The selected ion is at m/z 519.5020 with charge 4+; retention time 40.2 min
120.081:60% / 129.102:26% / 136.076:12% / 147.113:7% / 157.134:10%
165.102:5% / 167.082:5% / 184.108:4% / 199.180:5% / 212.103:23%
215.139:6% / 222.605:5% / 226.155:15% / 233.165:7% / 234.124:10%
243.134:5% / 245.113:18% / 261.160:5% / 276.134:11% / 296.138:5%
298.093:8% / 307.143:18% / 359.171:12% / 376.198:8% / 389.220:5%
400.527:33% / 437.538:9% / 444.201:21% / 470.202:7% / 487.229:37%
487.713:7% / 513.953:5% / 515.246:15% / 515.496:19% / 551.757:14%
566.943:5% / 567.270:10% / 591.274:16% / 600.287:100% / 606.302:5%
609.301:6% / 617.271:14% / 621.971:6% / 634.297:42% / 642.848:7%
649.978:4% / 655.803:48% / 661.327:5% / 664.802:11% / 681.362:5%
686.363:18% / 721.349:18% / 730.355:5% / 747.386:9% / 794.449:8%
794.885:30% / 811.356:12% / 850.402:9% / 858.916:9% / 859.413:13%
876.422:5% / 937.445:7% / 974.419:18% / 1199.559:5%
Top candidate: PNFQFLEPKYGYFHC(+57.02)K (99%)
Elemental formula: C100H135N23O24S; Calculated mass: 2073.9771 Da; Explained intensity: 84%; Bonds covered: 14 of 15; Precursor neutral mass: 2073.979 Da
Annotation: imm. F at 120.081 | y1-H2O at 129.102 | imm. Y at 136.076 | y1 at 147.113 | a2 at 184.108 | b2 at 212.103 | internal LE-CO at 215.139 | y3^2+ at 222.605 | internal PK at 226.155 | internal FL-CO at 233.165 | internal LE at 243.134 | internal FL at 261.160 | internal FQ at 276.134 | y4^2+ at 296.138 | y2 at 307.143 | b3 at 359.171 | internal QFL at 389.220 | y9^3+ at 400.527 | y3 at 444.201 | b4-NH3 at 470.202 | b4 at 487.229 | y7^2+ at 487.713 | precursor-NH3^4+ at 515.246 | precursor-NH3^4+ iso1 at 515.496 | y8^2+ at 551.757 | y4 at 591.274 | y9^2+ at 600.287 | a5 at 606.302 | internal PKYGY at 609.301 | b5-NH3 at 617.271 | y14^3+ at 621.971 | b5 at 634.297 | y10-H2O^2+ at 655.803 | b11^2+ at 661.327 | y10^2+ at 664.802 | y11^2+ at 721.349 | b6-NH3 at 730.355 | b6 at 747.386 | y12^2+ at 794.885 | y6 at 811.356 | y13-NH3^2+ at 850.402 | y13^2+ at 858.916 | y13^2+ iso1 at 859.413 | b7 at 876.422 | y7 at 974.419 | y9 at 1199.559

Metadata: Experimental condition: run type: standard. Precursor fragmentation: HCD. Material: synthetic peptides.